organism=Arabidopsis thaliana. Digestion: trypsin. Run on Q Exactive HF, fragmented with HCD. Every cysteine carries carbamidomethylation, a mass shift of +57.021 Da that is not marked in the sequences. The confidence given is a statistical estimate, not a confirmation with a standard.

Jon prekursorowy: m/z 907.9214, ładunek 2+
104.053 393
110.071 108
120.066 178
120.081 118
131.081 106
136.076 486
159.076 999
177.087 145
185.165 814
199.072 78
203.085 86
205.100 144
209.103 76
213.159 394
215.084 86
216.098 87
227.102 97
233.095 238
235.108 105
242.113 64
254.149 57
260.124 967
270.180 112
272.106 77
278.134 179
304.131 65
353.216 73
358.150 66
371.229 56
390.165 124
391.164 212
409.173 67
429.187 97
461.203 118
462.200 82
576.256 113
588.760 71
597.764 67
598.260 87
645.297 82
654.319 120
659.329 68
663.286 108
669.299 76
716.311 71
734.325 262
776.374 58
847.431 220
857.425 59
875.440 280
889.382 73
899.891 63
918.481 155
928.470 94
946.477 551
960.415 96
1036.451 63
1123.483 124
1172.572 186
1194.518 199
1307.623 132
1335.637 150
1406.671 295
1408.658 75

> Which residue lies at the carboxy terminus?
Threonine, T.

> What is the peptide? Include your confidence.
VLGTFGYHAPEYAMTGT
Confidence: 99%
Alternatives: none

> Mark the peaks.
[(159.076, "y2-18"), (260.124, "y3-18"), (185.165, "a2"), (946.477, "b9"), (136.076, "Imm-Y"), (213.159, "b2"), (104.053, "Imm-M"), (1406.671, "b13"), (875.440, "b8"), (233.095, "internal-MT"), (391.164, "y4-18"), (1172.572, "b11"), (278.134, "y3"), (120.066, "y1"), (918.481, "a9"), (1335.637, "b12"), (177.087, "y2"), (205.100, "internal-MT-28"), (390.165, "internal-PEY"), (461.203, "internal-APEY"), (120.081, "Imm-F"), (270.180, "b3"), (110.071, "Imm-H"), (235.108, "internal-YA"), (227.102, "internal-PE"), (429.187, "internal-GYHA"), (928.470, "b9-18"), (215.084, "internal-MT-18"), (203.085, "internal-AM"), (462.200, "y5-18"), (209.103, "internal-HA"), (353.216, "b4-18"), (409.173, "y4"), (358.150, "internal-GYH"), (304.131, "internal-AMT"), (857.425, "b8-18"), (371.229, "b4")]

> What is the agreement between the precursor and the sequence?
theoretical_mz=907.9245; error=-3.5 ppm.

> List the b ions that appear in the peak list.
b2, b3, b4, b8, b9, b11, b12 and b13.

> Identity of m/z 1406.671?
m/z 1406.671 is identified as b13, representing the first 13 residues (VLGTFGYHAPEYA), charge 1+.